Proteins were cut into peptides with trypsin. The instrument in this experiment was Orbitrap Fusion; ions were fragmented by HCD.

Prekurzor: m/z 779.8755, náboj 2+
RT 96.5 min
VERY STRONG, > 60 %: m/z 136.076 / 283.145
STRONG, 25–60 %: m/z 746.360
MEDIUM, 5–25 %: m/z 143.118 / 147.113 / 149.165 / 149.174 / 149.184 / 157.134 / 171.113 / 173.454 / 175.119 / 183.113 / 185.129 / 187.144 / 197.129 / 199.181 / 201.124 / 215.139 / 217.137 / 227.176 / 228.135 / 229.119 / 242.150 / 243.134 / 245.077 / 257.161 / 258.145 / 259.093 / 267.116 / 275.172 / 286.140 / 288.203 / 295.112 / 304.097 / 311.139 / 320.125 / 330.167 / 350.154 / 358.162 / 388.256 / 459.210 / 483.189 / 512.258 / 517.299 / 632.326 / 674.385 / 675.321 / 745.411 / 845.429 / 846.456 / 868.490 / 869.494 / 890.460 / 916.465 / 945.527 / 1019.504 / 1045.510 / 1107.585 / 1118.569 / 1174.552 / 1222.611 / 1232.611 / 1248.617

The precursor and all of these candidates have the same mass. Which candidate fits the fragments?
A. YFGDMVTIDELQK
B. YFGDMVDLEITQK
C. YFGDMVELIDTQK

(A)
Counting the matched b and y ions gives 11 for A, 7 for B and 7 for C.

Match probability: 99%
Marked peaks:
mz,ion
147.113,y1 +K
275.172,y2 +Q
388.256,y3 +L
517.299,y4 +E
632.326,y5 +D
745.411,y6 +I
846.456,y7 +T
945.527,y8 +V
1248.617,y11 +GDM
311.139,b2 +YF
483.189,b4 +GD
257.161,y2-18
258.145,y2-17
350.154,b3-18
283.145,a2
304.097,int. GDM
320.125,int. FGD
330.167,int. TID
358.162,int. IDE
459.210,int. TIDE
136.076,imm(Y)